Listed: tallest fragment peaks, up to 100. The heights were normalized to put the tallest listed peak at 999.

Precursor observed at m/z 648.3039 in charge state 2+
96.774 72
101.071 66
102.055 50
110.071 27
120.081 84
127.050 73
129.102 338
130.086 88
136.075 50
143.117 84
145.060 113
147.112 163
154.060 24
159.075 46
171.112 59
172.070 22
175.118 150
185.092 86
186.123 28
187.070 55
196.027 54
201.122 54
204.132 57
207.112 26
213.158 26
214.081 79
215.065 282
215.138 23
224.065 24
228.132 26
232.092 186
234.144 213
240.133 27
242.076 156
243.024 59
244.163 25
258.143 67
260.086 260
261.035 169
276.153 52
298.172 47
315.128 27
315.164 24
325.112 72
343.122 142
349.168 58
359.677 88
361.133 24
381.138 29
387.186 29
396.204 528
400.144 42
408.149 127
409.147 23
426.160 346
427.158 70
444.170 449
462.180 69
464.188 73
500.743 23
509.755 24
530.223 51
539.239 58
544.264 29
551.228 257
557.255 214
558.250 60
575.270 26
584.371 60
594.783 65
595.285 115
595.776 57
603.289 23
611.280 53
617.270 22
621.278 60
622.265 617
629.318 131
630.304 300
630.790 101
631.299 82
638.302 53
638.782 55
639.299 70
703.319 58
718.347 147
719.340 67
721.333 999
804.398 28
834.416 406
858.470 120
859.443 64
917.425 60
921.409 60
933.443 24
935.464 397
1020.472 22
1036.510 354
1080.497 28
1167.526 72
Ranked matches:
1. [+57.0215]-DSTTIVASDDSK | 0.60
2. D[+57.0215]STTIVASDDSK | 0.10
Neutral mass: 1294.593 Da
Assignments (first sequence): y1 (147.11); y2 (234.14); y3 (349.17); y5 (551.23); y6 (622.27); y7 (721.33); y8 (834.42); y9 (935.46); y10 (1036.51); b2 (260.09); b3 (361.13); b4 (462.18); y1-H2O (129.10); y1-NH3 (130.09); y7-H2O (703.32); y10-H2O++ (509.76); b2-H2O (242.08); b3-H2O (343.12); b4-H2O (444.17); b5-H2O (557.26); a1 (145.06); a2 (232.09); prec-H2O++ (639.30); int VA-CO (143.12); int AS (159.08); int VA (171.11); int IV (213.16); int TI (215.14); int VAS-H2O (240.13); int VAS (258.14)

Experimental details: Sample details: organism: Synechococcus; treatment: cyanophage infection. Proteins were subjected to digestion with trypsin. Fragmentation: HCD; instrument: Q Exactive.